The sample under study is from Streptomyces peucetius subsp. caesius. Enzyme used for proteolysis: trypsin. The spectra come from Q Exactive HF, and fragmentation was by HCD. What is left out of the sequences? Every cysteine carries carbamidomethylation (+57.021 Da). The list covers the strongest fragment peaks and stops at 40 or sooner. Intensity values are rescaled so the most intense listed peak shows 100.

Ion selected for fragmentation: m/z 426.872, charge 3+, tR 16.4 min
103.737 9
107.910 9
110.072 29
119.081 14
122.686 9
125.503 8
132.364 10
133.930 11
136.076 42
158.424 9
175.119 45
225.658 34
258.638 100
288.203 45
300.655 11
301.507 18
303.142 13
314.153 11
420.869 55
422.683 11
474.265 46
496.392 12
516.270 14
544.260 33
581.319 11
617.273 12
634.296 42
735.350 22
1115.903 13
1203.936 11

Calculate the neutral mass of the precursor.
From (m/z − 1.00728) × 3 we get 1277.594 Da.

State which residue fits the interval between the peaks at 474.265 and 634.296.
The residue matching the gap of 160.031 is cysteine (C) with carbamidomethylation, residue mass 160.031.

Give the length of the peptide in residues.
The peptide is 10 residues long.

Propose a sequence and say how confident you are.
YRSHTCGELR - 99%

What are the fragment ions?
[(110.07, "immonium H"), (136.08, "immonium Y"), (175.12, "y1"), (288.20, "y2"), (303.14, "b2-NH3"), (314.15, "b5-H2O++"), (420.87, "precursor-H2O+++"), (422.68, "b7-H2O++"), (474.27, "y4"), (516.27, "a4"), (544.26, "b4"), (617.27, "y5-NH3"), (634.30, "y5"), (735.35, "y6")]

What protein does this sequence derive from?
Aspartate--tRNA ligase (aspS, A0ABY6I8N6), residues 4 to 13.

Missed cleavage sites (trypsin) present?
1, after R2.